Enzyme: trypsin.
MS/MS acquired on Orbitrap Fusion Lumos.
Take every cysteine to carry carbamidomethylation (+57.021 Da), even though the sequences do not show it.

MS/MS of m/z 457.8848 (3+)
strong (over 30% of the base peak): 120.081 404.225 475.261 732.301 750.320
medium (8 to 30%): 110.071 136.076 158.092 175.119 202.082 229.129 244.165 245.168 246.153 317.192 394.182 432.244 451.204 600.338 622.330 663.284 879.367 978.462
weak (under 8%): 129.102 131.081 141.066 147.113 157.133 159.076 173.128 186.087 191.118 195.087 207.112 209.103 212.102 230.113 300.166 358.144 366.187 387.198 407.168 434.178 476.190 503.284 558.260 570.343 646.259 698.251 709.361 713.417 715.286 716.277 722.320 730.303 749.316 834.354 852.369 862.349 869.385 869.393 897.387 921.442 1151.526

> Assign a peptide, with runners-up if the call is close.
#1 NAAHGPDSFASAAR - 0.99

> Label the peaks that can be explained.
imm. H = 110.071 | imm. F = 120.081 | int(AS-CO) = 131.081 | int(AS-H2O) = 141.066 | a2 = 158.092 | int(AS) = 159.076 | y1 = 175.119 | b2 = 186.087 | int(HG) = 195.087 | int(AH) = 209.103 | int(ASA-H2O) = 212.102 | a3 = 229.129 | int(ASA) = 230.113 | y2 = 246.153 | y3-NH3 = 300.166 | y3 = 317.192 | a4 = 366.187 | y4-NH3 = 387.198 | b4 = 394.182 | y4 = 404.225 | int(HGPD) = 407.168 | b5-NH3 = 434.178 | b5 = 451.204 | y5 = 475.261 | y11++ = 558.260 | y6 = 622.330 | b7-NH3 = 646.259 | b7 = 663.284 | y7 = 709.361 | a8 = 722.320 | b8-H2O = 732.301 | b8 = 750.320 | a9 = 869.385 | b9-H2O = 879.367 | b9 = 897.387 | y9 = 921.442 | y10 = 978.462